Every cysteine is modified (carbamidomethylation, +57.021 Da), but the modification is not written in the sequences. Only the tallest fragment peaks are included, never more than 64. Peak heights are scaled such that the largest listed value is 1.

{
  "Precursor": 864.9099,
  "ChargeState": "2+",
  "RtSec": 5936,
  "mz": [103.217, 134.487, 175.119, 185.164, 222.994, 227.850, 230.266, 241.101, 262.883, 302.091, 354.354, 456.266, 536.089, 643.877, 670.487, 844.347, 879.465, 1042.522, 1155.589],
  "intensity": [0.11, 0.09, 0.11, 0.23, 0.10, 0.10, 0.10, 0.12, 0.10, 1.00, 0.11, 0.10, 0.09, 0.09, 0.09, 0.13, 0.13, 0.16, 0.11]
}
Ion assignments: 175.119 y1 +R, 879.465 y7, 1042.522 y8 +Y, 1155.589 y9 +L
Likeliest peptide: TNDNELYLESFIDR
Estimated probability: 0.90
PTMs: none
Precursor error: +2.9 ppm
Bond coverage: 4 of 13
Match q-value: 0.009
Source protein: Ribonucleoside-diphosphate reductase (BSQ49_02845, A0A3Q8CZF3)
Position in protein: 112-125
Residues the ladder does not order: T1-E5, L8-D13

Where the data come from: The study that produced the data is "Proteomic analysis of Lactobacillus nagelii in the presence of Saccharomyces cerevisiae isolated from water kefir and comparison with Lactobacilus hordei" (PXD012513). Sample details: organism: Liquorilactobacillus hordei; strain: TMW 1.1822; material: whole culture cells; treatment: none (single culture); time: 10 hour; medium: water kefir medium. Proteins were proteolysed with trypsin. Tandem mass spectra were obtained on Q Exactive HF by means of HCD fragmentation.